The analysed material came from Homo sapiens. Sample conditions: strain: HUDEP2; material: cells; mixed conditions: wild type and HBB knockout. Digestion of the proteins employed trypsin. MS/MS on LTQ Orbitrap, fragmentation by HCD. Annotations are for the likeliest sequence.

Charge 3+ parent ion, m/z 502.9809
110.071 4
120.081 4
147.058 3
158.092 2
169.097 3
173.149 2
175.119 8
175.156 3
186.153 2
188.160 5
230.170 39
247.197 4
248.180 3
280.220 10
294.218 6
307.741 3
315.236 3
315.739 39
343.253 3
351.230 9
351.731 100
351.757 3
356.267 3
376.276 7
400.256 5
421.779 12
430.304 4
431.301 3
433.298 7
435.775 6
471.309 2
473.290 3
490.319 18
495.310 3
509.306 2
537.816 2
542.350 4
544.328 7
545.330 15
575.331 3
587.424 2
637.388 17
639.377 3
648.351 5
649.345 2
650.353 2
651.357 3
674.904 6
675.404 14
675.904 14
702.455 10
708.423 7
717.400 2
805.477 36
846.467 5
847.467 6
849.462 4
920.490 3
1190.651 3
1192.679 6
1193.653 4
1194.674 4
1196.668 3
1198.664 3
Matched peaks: 120.081 [imm(F)] | 169.097 [int. PA] | 230.170 [intact tag] | 294.218 [b1++] | 351.731 [b2++] | 376.276 [y1] | 400.256 [b3++] | 433.298 [y2] | 435.775 [b4++] | 473.290 [y3-NH3] | 490.319 [y3] | 509.306 [b5++] | 537.816 [b6++] | 587.424 [b1] | 637.388 [y4] | 702.455 [b2] | 708.423 [y5] | 805.477 [y6]
Hits:
* (+229.16)-K(+229.16)DPAFGGK(+229.16), 99%
Calculated monoisotopic mass: 1505.9174 Da
Explained intensity: 52%
Backbone bonds with an ion: 7 of 7
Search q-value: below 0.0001
From protein: Nuclear receptor corepressor 1 (NCOR1, O75376)
Protein positions: 145-152
Order taken from the database: none